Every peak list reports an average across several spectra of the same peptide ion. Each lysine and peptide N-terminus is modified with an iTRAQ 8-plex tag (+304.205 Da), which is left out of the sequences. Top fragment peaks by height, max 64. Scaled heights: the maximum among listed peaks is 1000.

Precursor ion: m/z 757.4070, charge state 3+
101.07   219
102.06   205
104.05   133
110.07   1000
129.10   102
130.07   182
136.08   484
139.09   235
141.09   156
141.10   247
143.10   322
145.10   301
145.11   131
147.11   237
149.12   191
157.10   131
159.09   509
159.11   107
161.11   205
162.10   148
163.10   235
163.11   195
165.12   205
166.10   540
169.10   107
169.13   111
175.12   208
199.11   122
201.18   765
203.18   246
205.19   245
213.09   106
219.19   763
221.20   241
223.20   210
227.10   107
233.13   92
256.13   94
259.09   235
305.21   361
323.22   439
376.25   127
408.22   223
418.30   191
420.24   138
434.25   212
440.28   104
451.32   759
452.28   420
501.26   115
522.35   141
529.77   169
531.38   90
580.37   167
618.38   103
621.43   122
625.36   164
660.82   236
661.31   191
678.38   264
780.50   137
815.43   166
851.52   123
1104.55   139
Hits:
  FPEHWGFDVASIEK [99%]
Elemental formula: C93[13C]14H156N24[15N]2O28 | Calculated monoisotopic mass: 2269.1993 Da | Backbone bonds with an ion: 10 of 13 | From protein: Biosynthetic peptidoglycan transglycosylase (mtgA, P46022) | Position in protein: 88-101
Marked peaks: 451.32 -> y1; 580.37 -> y2; 780.50 -> y4; 851.52 -> y5; 452.28 -> b1; 678.38 -> b3; 815.43 -> b4; 408.22 -> b4++; 501.26 -> b5++; 529.77 -> b6++; 660.82 -> b8++; 102.06 -> E immonium; 110.07 -> H immonium; 159.09 -> W immonium; 305.21 -> cleaved tag

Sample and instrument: The sample analysed here came from Escherichia coli. MS/MS fragmentation: HCD.